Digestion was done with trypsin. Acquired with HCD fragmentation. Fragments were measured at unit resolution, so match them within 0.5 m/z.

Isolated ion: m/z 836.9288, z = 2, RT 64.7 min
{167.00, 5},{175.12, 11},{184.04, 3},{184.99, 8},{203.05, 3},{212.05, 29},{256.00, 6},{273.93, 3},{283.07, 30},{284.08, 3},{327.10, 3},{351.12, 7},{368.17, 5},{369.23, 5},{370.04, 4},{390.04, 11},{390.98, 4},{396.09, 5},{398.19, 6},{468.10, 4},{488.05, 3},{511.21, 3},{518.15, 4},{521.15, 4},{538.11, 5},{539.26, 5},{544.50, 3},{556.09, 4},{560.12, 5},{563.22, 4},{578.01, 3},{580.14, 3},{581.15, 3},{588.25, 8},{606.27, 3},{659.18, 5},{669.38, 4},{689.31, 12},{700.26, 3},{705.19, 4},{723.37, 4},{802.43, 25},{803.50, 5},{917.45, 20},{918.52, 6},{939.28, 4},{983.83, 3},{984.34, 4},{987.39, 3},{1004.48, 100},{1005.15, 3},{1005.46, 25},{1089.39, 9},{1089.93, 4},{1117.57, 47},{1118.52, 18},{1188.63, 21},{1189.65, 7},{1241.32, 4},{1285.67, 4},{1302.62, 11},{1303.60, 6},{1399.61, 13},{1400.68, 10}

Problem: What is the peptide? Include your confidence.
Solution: DSAPNALSDLTTQALR
How sure: 0.99

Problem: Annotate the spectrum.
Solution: 175.12 y(1) | 588.25 y(5) | 689.31 y(6) | 802.43 y(7) | 917.45 y(8) | 1004.48 y(9) | 1117.57 y(10) | 1188.63 y(11) | 1302.62 y(12) | 1399.61 y(13) | 203.05 b(2) | 273.93 b(3) | 556.09 b(6) | 669.38 b(7) | 984.34 b(10) | 987.39 y(9)-NH3 | 1285.67 y(12)-NH3 | 184.99 b(2)-H2O | 256.00 b(3)-H2O | 468.10 b(5)-NH3 | 538.11 b(6)-H2O | 539.26 b(6)-NH3 | 803.50 y(7) M+1 | 918.52 y(8) M+1 | 1118.52 y(10) M+1 | 1189.65 y(11) M+1 | 1303.60 y(12) M+1 | 1400.68 y(13) M+1

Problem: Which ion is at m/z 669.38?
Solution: m/z 669.38 = b(7); the first 7 residues (DSAPNAL), charge 1+.

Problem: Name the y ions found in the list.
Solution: y1, y5, y6, y7, y8, y9, y10, y11, y12 and y13.